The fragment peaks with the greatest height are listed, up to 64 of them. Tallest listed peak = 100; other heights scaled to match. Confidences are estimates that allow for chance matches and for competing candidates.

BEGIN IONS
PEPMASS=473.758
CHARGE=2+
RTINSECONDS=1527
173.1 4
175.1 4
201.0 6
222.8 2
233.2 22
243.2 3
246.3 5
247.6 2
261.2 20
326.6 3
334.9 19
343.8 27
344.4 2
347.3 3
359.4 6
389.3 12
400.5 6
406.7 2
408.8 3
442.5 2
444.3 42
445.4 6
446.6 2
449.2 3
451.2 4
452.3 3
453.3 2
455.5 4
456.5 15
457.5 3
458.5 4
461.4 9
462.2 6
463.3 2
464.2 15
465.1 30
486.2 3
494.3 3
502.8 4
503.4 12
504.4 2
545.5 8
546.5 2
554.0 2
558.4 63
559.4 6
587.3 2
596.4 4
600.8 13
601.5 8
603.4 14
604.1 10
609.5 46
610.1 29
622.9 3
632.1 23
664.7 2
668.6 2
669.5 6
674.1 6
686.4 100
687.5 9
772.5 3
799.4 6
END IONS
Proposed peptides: {"FLQNPTAR": "99%"}
Elemental formula: C42H67N13O12; Residues the ladder does not order: none
Peak labels: 175.1 y1 | 233.2 a2 | 243.2 b2-H2O | 246.3 y2 | 261.2 b2 | 334.9 y6-H2O++ | 343.8 y6++ | 347.3 y3 | 389.3 b3 | 444.3 y4 | 445.4 y4 isotope | 465.1 precursor-H2O++ | 503.4 b4 | 504.4 b4 isotope | 558.4 y5 | 559.4 y5 isotope | 669.5 y6-NH3 | 686.4 y6 | 687.5 y6 isotope | 772.5 b7 | 799.4 y7

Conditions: The biological source of the sample is Magallana gigas. Experimental condition: material: gill mitochondria. Digestion was done with trypsin. The fragments were produced by CID. Fragment m/z values are accurate only to about 0.5.